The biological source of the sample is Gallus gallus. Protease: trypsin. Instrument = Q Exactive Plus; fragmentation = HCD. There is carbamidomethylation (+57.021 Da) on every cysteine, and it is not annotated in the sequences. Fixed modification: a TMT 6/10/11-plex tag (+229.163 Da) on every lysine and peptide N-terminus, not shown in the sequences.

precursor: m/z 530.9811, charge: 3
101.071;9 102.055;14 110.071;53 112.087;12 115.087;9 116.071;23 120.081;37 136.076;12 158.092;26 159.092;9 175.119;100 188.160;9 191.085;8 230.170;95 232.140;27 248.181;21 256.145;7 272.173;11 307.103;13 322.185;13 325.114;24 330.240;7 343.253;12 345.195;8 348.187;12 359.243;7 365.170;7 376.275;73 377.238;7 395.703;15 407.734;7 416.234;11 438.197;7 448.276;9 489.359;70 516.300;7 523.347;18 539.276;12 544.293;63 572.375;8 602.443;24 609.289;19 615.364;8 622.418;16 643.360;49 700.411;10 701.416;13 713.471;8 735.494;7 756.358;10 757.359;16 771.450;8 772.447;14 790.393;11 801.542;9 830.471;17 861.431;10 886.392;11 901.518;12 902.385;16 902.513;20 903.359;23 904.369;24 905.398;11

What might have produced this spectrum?
DAQVM[Oxidation]AQILK 99%

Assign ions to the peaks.
101.071  Imm-Q
230.170  tag ion
345.195  b(1)
376.275  y(1)
416.234  b(2)
489.359  y(2)
516.300  a(3)
544.293  b(3)
602.443  y(3)
615.364  y(9)-NH3++
643.360  b(4)
713.471  y(4)-NH3
790.393  b(5)
801.542  y(5)
861.431  b(6)

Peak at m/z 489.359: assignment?
Peak at m/z 489.359, assigned y(2): the last 2 residues (LK), charge 1+.

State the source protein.
TATA-box binding protein associated factor 9 (TAF9, A0A8V0ZAG4), residues 82 to 91.

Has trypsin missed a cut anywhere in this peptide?
Missed cleavages: none.

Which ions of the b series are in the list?
b1, b2, b3, b4, b5 and b6.